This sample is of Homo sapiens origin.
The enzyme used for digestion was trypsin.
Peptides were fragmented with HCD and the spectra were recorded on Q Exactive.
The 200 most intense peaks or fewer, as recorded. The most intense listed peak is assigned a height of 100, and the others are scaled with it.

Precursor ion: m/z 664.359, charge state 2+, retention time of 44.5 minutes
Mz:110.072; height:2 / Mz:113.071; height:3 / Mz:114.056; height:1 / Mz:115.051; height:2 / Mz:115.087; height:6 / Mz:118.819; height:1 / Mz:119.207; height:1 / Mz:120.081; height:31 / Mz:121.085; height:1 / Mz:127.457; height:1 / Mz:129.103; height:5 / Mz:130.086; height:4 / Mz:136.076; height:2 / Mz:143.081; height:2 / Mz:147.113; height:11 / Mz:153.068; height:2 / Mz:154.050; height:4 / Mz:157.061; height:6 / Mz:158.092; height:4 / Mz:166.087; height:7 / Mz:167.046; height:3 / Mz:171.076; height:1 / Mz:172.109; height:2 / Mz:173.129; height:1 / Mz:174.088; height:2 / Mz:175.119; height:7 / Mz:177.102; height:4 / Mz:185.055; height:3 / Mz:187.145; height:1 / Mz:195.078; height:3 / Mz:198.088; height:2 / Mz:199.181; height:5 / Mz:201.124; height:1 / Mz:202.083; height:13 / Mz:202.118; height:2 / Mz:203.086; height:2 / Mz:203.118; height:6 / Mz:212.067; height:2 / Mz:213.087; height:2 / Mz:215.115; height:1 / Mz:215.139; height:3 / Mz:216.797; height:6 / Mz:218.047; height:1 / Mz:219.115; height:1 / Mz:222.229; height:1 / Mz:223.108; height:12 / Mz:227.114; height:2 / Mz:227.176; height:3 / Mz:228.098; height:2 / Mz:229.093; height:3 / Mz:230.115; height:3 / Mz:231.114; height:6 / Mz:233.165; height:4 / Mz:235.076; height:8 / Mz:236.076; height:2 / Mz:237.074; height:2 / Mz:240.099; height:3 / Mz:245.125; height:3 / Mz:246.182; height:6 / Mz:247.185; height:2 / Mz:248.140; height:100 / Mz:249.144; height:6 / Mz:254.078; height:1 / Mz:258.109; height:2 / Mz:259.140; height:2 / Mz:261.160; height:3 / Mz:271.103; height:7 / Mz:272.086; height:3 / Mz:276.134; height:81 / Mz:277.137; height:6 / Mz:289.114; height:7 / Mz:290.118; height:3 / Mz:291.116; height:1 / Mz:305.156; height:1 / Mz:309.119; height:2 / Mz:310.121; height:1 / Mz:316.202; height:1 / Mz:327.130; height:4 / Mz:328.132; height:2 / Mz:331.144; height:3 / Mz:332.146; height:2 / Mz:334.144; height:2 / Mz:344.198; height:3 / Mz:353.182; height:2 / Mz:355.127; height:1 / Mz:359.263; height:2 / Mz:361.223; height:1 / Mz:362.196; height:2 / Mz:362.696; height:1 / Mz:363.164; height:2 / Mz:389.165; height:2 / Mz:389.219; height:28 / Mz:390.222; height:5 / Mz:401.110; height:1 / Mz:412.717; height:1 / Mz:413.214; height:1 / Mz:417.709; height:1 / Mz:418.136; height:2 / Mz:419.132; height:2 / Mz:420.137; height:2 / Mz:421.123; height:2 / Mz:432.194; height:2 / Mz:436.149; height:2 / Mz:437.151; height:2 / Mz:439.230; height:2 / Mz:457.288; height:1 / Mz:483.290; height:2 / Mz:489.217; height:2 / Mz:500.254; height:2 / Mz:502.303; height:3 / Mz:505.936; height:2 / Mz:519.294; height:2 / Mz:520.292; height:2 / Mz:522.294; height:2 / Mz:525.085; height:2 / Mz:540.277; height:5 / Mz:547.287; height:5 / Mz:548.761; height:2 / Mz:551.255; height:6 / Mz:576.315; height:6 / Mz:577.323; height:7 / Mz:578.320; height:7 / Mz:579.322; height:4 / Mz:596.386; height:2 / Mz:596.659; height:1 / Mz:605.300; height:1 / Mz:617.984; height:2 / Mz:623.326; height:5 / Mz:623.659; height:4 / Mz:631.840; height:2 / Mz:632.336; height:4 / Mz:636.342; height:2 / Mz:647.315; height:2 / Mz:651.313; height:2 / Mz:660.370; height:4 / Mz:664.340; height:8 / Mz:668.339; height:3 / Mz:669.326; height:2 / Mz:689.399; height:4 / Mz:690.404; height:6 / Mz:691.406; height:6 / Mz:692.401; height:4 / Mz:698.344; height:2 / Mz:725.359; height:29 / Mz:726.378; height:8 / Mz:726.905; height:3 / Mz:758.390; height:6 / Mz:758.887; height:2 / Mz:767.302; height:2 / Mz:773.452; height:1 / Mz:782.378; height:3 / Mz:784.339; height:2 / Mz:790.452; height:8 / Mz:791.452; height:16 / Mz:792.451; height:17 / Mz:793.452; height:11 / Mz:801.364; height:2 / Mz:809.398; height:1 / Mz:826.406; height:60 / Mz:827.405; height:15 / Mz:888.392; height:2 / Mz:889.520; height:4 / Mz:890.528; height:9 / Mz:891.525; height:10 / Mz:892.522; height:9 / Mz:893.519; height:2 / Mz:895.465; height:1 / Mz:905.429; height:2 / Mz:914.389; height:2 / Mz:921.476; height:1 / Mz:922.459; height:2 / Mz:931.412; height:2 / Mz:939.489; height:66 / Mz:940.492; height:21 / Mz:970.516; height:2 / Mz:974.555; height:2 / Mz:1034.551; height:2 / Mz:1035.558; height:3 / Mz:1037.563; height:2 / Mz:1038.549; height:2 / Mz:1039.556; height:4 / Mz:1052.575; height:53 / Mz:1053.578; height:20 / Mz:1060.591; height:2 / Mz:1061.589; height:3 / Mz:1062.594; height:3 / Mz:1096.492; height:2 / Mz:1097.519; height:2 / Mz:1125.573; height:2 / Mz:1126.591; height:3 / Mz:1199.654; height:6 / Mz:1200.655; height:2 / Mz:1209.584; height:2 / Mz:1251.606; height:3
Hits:
* (cam)-AFIITGQTYTR (moderate, 80%)
Assigned peaks:
| m/z | ion |
|---|---|
| 248.140 | a(2)+ |
| 276.134 | b(2)+ |
| 939.489 | y(8)+ |
| 826.406 | y(7)+ |
| 1052.575 | y(9)+ |
| 120.081 | F immonium |
| 725.359 | y(6)+ |
| 389.219 | b(3)+ |
| 940.492 | y(8)+ isotope |
| 1053.578 | y(9)+ isotope |
| 827.405 | y(7)+ isotope |
| 175.119 | y(1)+ |
| 249.144 | a(2)+ isotope |
| 1199.654 | y(10)+ |
| 277.137 | b(2)+ isotope |
| 199.181 | internal II-CO |
| 390.222 | b(3)+ isotope |
| 540.277 | y(4)+ |
| 660.370 | b(6)+ |
| 233.165 | internal FI-CO |
| 158.092 | y(1)-NH3+ |
| 502.303 | b(4)+ |
| 668.339 | y(5)+ |
| 215.139 | internal IT |
| 230.115 | internal QT |
| 227.176 | internal II |
| 261.160 | internal FI |
| 202.118 | internal QT-CO |
| 439.230 | y(3)+ |
| 922.459 | y(8)-NH3+ |
| 651.313 | y(5)-NH3+ |
| 1200.655 | y(10)+ isotope |
| 136.076 | Y immonium |
| 259.140 | y(2)-NH3+ |
| 361.223 | a(3)+ |
| 921.476 | y(8)-H2O+ |
| 121.085 | F immonium isotope |
| 187.145 | internal IT-CO |